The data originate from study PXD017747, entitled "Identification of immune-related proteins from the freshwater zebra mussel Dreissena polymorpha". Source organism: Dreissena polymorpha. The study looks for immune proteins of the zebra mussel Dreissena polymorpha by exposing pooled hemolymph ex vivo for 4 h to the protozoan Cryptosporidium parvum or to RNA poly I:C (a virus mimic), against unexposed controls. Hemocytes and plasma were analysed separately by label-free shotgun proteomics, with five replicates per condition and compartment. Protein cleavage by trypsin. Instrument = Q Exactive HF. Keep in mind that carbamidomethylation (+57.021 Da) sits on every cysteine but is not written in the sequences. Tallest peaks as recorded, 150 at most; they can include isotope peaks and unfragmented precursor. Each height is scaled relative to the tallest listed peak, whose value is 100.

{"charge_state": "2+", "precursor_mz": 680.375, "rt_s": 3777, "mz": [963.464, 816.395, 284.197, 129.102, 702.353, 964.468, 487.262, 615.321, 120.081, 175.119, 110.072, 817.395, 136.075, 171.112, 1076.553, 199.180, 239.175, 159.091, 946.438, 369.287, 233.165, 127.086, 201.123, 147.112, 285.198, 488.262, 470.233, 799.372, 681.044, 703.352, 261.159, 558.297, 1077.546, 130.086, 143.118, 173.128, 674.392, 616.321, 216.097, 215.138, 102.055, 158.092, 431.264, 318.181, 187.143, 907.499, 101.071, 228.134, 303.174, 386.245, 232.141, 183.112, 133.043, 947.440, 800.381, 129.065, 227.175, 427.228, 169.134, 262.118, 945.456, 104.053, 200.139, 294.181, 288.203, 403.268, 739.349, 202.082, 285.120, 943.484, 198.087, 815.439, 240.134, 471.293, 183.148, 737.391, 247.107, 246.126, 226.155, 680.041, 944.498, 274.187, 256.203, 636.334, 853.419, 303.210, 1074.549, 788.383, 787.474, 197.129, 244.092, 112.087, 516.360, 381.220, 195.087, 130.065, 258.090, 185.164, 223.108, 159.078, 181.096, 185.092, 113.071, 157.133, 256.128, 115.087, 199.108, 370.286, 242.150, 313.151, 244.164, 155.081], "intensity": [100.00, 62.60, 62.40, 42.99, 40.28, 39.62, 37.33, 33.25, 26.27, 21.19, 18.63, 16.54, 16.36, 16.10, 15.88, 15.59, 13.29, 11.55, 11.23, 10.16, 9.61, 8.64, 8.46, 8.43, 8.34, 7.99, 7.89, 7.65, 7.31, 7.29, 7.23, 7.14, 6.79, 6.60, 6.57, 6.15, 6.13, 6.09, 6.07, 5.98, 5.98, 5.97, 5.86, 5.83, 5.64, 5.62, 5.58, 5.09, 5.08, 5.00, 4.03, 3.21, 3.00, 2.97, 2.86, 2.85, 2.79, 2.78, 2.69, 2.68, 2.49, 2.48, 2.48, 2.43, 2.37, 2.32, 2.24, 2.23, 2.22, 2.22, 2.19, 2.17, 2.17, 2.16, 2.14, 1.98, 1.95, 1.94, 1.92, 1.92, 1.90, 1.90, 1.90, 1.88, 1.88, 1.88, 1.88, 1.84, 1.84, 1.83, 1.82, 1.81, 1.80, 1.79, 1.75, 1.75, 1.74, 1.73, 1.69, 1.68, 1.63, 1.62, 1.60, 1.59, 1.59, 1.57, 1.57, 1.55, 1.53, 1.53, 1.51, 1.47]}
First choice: LGLIFNSGAPSAGR
ID confidence: 99%
Also possible: none found
Monoisotopic mass: 1358.7306 Da
Explained intensity: 68%
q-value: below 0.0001
Protein's organism: Dreissena polymorpha
Observed mass: 1358.735 Da
Order not shown by the fragments: L1-G2, P10-S11
Peak labels:
mz,ion
101.071,int GA-CO
112.087,imm R-NH3
120.081,imm F
129.065,int GA
143.118,a2
158.092,y1-NH3
159.078,int SA
171.112,b2
175.119,y1
185.092,int PS
198.087,int SGA-H2O
199.180,int LI-CO
202.082,int NS
216.097,int SGA
227.175,int LI
232.141,y2
233.165,int IF-CO
256.128,int APS
256.203,a3
261.159,int IF
262.118,int FN
284.197,b3
285.198,b3 isotope
303.174,y3
313.151,int SGAP
431.264,int GLIF
470.233,y5-NH3
487.262,y5
488.262,y5 isotope
558.297,y6
615.321,y7
616.321,y7 isotope
702.353,y8
703.352,y8 isotope
799.372,y9-NH3
800.381,y9-NH3 isotope
816.395,y9
817.395,y9 isotope
945.456,y10-H2O
946.438,y10-NH3
947.440,y10-NH3 isotope
963.464,y10
964.468,y10 isotope
1076.553,y11